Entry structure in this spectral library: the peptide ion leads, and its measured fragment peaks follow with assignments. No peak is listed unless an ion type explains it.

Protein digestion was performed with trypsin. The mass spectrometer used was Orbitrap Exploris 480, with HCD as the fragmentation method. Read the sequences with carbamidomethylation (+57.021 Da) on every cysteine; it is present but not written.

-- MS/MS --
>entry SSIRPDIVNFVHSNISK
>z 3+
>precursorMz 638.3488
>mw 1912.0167
#Ion m/z|Int.|assignment
110.071|37|Imm-H
120.081|66|Imm-F
129.103|100|y(1)-H2O
130.087|31|y(1)-NH3
147.113|44|y(1)
234.146|20|y(2)
343.186|21|y(6)^2
491.772|13|b(9)^2
523.278|12|y(9)^2
548.304|21|y(5)
632.675|23|parent-NH3^3
656.337|33|b(6)
683.367|13|b(12)^2
685.365|66|y(6)
769.423|61|b(7)
775.401|14|b(14)-NH3^2
783.907|19|b(14)^2
784.423|37|y(7)
840.455|12|b(15)^2
868.492|28|b(8)
931.497|14|y(8)
982.534|44|b(9)
1045.543|20|y(9)
1129.605|20|b(10)
1228.674|20|b(11)
Probability: 0.99